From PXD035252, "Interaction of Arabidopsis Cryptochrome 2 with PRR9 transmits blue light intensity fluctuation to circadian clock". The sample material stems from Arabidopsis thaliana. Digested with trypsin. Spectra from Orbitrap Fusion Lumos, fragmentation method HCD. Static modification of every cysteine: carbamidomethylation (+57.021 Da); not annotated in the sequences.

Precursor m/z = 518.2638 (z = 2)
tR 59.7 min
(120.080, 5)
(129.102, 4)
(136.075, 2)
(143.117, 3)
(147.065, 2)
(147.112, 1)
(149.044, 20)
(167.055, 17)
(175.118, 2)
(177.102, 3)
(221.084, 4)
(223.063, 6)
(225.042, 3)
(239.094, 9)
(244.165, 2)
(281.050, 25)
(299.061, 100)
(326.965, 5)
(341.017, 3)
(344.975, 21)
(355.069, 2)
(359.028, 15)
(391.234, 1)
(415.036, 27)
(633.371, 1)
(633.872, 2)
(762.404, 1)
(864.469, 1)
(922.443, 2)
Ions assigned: y1-H2O at 129.102 | y1 at 147.112 | y3 at 391.234 | y5 at 633.371 | y6 at 762.404 | y7 at 922.443
Candidate: ICEEILMK
Certainty: 0.90
Alternatives: n/a
PTMs: only the fixed ones
Chemical formula: C44H78N10O14S2
Error: -1.0 ppm
Intensity explained: 4%
Precursor neutral mass: 1034.513 Da
Order not shown by the fragments: E4-I5, L6-M7